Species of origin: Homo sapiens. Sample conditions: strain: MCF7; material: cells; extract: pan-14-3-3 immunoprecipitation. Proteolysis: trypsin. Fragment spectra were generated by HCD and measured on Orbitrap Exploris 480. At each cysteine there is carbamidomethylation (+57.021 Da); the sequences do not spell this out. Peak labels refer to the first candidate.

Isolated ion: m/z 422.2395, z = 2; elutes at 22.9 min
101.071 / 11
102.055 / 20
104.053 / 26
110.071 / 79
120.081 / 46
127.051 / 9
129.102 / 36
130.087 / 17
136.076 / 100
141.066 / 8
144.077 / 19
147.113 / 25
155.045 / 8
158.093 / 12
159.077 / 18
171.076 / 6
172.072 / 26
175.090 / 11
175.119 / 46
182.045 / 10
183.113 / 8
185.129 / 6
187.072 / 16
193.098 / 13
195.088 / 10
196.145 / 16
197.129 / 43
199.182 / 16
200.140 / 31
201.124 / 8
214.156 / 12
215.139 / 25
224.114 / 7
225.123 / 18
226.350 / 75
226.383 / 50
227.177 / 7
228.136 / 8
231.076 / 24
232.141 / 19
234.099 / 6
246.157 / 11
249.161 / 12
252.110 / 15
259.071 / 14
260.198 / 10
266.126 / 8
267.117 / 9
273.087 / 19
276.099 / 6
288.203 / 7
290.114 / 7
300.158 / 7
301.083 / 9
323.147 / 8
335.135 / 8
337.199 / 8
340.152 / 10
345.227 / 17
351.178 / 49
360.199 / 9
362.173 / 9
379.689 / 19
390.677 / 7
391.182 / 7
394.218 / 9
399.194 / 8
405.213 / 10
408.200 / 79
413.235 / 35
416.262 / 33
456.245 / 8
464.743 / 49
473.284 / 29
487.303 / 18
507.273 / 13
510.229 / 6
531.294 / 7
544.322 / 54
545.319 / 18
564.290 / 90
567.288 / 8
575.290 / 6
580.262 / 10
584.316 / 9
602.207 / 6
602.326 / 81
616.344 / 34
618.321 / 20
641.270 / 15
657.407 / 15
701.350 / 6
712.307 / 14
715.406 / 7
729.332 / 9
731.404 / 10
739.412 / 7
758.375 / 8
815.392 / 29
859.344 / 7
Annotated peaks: [(175.119, "y1"), (246.157, "y2"), (416.262, "y4"), (487.303, "y5"), (602.326, "y6"), (715.406, "y7"), (158.093, "y1-17"), (584.316, "y6-18"), (225.123, "b2-17"), (340.152, "b3-17"), (101.071, "a1"), (214.156, "a2"), (413.235, "precursor-18^2+")]
Proposed peptides:
1. QLDAGLAR	0.90
2. LQELNAR	0.05
More than one peptide fits the precursor and some of the fragments.
Calculated monoisotopic mass: 842.4610 Da | Error: +4.1 ppm | Share of listed intensity explained: 15% | Bond coverage: 6 of 7 | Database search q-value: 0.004 | Source protein: Macrophage immunometabolism regulator (MACIR, Q96GV9) | Residues: 95-102 | Taxon: Homo sapiens